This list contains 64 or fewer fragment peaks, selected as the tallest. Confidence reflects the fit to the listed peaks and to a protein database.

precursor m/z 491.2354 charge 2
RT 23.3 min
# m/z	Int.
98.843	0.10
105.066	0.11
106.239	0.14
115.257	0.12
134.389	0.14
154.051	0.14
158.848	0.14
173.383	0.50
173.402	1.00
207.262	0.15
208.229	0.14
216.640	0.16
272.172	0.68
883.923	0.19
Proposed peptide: GPDDPLDPR
Estimated probability: 0.60
Precursor neutral mass: 980.456 Da
Annotated peaks: 272.172 -> y2

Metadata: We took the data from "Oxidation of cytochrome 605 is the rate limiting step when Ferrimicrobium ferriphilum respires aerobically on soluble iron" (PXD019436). The sample was taken from Ferrimicrobium acidiphilum DSM 19497. Peptides were produced with trypsin as the protease. MS2 spectra: HCD, acquired on Orbitrap Fusion.